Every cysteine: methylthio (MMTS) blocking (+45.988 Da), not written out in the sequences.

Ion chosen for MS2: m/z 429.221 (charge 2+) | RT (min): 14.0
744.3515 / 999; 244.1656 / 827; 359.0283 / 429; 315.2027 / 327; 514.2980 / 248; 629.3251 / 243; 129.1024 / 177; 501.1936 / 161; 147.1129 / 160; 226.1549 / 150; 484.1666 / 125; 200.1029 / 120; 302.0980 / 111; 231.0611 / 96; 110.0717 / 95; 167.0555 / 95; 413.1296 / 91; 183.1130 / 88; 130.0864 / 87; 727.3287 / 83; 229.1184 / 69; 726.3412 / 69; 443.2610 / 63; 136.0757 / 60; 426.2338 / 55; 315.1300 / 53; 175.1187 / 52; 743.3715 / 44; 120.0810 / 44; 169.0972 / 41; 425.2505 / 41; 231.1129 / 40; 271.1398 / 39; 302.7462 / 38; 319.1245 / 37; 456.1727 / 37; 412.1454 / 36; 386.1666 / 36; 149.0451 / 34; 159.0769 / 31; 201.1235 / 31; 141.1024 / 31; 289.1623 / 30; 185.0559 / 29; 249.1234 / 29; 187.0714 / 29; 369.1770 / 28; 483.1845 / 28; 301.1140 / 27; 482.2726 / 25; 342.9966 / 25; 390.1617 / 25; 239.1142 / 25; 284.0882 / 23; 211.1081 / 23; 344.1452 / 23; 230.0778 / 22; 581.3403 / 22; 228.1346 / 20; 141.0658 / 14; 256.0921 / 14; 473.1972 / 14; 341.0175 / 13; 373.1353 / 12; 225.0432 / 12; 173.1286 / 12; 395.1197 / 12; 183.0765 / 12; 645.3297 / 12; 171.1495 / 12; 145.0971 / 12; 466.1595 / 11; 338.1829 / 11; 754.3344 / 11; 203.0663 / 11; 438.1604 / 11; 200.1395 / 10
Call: LN(deam)DAQAPK
Match confidence: near certain, 99%
Molecular formula: C36H60N10O14
Intensity explained: 67%
Backbone bonds with an ion: 7 of 7
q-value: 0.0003
Species: Staphylococcus aureus
Peak labels: 147.11 -> y1, 244.17 -> y2, 315.20 -> y3, 443.26 -> y4, 514.30 -> y5, 629.33 -> y6, 744.35 -> y7, 229.12 -> b2, 344.15 -> b3, 129.10 -> y1-H2O, 130.09 -> y1-NH3, 226.15 -> y2-H2O, 425.25 -> y4-H2O, 426.23 -> y4-NH3, 726.34 -> y7-H2O, 727.33 -> y7-NH3, 211.11 -> b2-H2O, 201.12 -> a2, 141.10 -> AP-CO internal, 159.08 -> DA-CO internal, 169.10 -> AP internal, 187.07 -> DA internal, 200.10 -> AQ internal, 203.07 -> N(deam)D-CO internal, 231.06 -> N(deam)D internal, 271.14 -> AQA internal, 302.10 -> N(deam)DA internal, 315.13 -> DAQ internal, 386.17 -> DAQA internal

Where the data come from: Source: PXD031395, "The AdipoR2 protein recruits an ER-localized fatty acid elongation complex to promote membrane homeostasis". Species listed for the study: Caenorhabditis elegans and Homo sapiens. The proteins had been digested by trypsin. Note that fragmentation was by HCD.